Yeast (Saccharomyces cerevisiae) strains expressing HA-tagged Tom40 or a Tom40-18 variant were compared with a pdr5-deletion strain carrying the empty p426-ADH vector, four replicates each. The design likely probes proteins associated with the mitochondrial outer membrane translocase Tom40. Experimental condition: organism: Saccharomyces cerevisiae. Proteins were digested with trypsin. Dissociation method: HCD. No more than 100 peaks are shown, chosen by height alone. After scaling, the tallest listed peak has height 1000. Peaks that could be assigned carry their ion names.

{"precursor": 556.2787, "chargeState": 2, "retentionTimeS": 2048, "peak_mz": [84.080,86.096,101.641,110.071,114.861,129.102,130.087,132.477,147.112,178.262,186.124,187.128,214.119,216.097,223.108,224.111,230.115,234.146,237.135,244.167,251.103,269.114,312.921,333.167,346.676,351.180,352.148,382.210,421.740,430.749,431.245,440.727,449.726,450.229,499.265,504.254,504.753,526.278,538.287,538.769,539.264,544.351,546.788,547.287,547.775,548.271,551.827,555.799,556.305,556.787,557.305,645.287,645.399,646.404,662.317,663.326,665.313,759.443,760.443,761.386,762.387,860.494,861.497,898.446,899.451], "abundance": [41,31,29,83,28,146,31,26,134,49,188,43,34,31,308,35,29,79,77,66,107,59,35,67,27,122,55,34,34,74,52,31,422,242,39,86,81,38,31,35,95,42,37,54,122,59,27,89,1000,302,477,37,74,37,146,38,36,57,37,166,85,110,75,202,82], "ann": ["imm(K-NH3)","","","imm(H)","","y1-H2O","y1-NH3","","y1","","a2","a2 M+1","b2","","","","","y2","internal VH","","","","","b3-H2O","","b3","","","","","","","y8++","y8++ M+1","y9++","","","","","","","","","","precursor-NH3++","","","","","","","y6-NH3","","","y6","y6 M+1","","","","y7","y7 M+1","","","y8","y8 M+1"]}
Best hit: NVHVNENASK
Estimated confidence: 99%
Monoisotopic mass: 1110.5418 Da
Precursor mass error: +1.0 ppm
Intensity explained: 40%
Backbone bonds with an ion: 6 of 9
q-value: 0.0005